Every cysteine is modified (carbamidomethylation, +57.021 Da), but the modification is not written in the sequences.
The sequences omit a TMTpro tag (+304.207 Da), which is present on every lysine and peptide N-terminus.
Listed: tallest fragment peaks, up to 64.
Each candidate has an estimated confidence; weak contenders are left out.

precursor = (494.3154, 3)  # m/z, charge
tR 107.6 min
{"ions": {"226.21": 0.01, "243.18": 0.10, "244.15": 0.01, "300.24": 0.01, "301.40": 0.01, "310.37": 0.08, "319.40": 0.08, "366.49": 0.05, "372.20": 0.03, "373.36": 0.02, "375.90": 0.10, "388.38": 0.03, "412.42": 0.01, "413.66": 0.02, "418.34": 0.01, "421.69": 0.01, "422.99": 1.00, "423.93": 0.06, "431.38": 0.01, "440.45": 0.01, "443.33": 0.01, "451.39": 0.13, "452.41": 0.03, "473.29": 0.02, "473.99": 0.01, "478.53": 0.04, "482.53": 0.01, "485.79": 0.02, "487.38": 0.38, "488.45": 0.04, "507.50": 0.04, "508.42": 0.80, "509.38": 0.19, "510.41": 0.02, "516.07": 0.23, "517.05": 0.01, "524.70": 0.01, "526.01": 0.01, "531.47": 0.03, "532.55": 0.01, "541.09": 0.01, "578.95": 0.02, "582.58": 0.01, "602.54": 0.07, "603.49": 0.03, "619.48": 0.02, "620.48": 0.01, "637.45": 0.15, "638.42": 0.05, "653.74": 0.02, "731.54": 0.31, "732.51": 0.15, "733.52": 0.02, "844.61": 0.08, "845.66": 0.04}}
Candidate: LLAELEGK
Conf.: firm
Modified residues: only the fixed ones
Precursor mass error: +5.8 ppm
Bonds covered: 6 of 7
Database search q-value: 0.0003
Protein match: TNF receptor-associated factor 1 (TRAF1, Q13077)
Protein positions: 186-193
Species: Homo sapiens
Neutral mass: 1479.924 Da
Stretches of unproven order: L1-L2
Peak labels:
y3++ 319.40
b4++ 366.49
y4++ 375.90
b5++ 422.99
y1 451.39
y1 iso1 452.41
b6-H2O++ 478.53
b6++ 487.38
y2 508.42
y2 iso1 509.38
b7++ 516.07
b2 531.47
b2 iso1 532.55
b3 602.54
b3 iso1 603.49
y3-H2O 619.48
y3 637.45
y3 iso1 638.42
b4 731.54
b4 iso1 732.51
b5 844.61
b5 iso1 845.66

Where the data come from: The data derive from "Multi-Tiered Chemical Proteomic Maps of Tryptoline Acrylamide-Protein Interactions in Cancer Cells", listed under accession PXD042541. Organism of origin: Homo sapiens. Experimental condition: strain: Ramos; material: cells. Proteins were cut into peptides with trypsin. Fragment ions were generated by CID. Fragment masses are of low resolution, good to about 0.5 m/z.